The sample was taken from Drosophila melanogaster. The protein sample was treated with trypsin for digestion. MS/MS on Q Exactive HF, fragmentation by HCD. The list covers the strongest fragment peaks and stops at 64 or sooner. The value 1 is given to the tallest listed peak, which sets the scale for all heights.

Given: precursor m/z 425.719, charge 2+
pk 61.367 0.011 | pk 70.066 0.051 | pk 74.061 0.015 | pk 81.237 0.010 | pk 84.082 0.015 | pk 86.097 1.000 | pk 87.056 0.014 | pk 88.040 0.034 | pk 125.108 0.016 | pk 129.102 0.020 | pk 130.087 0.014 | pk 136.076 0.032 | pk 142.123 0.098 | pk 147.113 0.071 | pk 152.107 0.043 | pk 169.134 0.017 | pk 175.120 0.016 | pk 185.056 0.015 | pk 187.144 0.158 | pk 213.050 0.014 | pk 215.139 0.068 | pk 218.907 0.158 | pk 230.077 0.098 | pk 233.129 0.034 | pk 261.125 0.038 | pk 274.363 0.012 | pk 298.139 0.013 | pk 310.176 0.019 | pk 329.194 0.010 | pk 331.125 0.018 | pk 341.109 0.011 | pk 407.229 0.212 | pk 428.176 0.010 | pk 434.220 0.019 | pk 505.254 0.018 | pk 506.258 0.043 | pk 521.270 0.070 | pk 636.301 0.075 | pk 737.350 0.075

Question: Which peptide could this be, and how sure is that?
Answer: LTDNPYK
How sure: firm, 99%
Could also be: nothing close

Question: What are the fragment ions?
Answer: 70.066 is Imm-P; 74.061 is Imm-T; 84.082 is Imm-K-NH3; 86.097 is Imm-L/I; 87.056 is Imm-N; 88.040 is Imm-D; 129.102 is y_1-H2O+; 130.087 is y_1-NH3+; 136.076 is Imm-Y; 147.113 is y_1+; 187.144 is a_2+; 215.139 is b_2+; 230.077 is DN internal; 233.129 is PY-CO internal; 261.125 is PY internal; 310.176 is y_2+; 331.125 is TDN internal; 407.229 is y_3+; 428.176 is TDNP internal; 521.270 is y_4+; 636.301 is y_5+; 737.350 is y_6+